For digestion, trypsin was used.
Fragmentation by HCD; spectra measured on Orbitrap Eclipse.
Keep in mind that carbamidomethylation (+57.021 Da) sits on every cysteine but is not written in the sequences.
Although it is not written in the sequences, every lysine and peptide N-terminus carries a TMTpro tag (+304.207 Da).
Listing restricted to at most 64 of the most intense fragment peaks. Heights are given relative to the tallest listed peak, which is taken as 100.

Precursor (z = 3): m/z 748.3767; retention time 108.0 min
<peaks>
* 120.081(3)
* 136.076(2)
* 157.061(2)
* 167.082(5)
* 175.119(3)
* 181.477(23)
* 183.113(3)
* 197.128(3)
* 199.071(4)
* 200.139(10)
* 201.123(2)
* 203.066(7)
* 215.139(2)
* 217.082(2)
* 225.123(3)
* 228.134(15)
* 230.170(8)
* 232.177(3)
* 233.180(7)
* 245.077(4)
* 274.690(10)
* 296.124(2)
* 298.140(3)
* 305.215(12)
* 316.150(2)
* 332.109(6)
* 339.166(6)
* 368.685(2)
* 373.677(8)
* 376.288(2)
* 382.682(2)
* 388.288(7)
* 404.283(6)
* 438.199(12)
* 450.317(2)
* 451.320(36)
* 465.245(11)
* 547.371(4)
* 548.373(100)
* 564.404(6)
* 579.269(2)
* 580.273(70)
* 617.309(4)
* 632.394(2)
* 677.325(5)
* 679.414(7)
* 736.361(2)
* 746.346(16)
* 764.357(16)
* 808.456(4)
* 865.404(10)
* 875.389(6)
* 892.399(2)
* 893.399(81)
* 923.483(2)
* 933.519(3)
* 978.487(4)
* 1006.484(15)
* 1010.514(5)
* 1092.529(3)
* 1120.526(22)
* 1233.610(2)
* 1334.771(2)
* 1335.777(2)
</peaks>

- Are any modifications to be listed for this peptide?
  No.

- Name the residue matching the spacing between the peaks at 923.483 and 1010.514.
  Observed 87.031, residue mass 87.032, matched to serine (S).

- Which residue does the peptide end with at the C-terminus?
  Residue: lysine (K).

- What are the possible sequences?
  * CDPSEINISDEMPK [99%]

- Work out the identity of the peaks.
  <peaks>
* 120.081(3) ?
* 136.076(2) ?
* 157.061(2) ?
* 167.082(5) ?
* 175.119(3) ?
* 181.477(23) ?
* 183.113(3) internal IS-H2O
* 197.128(3) ?
* 199.071(4) internal SE-H2O
* 200.139(10) internal IN-CO
* 201.123(2) internal IS
* 203.066(7) internal SD
* 215.139(2) ?
* 217.082(2) internal SE
* 225.123(3) ?
* 228.134(15) internal IN
* 230.170(8) ?
* 232.177(3) ?
* 233.180(7) ?
* 245.077(4) internal DE
* 274.690(10) y2 2+
* 296.124(2) ?
* 298.140(3) internal ISD-H2O
* 305.215(12) cleaved tag
* 316.150(2) internal ISD
* 332.109(6) internal SDE
* 339.166(6) ?
* 368.685(2) ?
* 373.677(8) ?
* 376.288(2) ?
* 382.682(2) ?
* 388.288(7) ?
* 404.283(6) ?
* 438.199(12) ?
* 450.317(2) ?
* 451.320(36) y1
* 465.245(11) b1
* 547.371(4) ?
* 548.373(100) y2
* 564.404(6) ?
* 579.269(2) ?
* 580.273(70) b2
* 617.309(4) ?
* 632.394(2) ?
* 677.325(5) b3
* 679.414(7) y3
* 736.361(2) a4
* 746.346(16) b4-H2O
* 764.357(16) b4
* 808.456(4) y4
* 865.404(10) a5
* 875.389(6) b5-H2O
* 892.399(2) ?
* 893.399(81) b5
* 923.483(2) y5
* 933.519(3) ?
* 978.487(4) a6
* 1006.484(15) b6
* 1010.514(5) y6
* 1092.529(3) a7
* 1120.526(22) b7
* 1233.610(2) b8
* 1334.771(2) ?
* 1335.777(2) ?
</peaks>

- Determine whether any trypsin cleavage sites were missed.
  Missed sites: 0.

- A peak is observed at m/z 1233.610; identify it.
  The peak at m/z 1233.610 is assigned to b8, which represents the first 8 residues (CDPSEINI), charge 1+.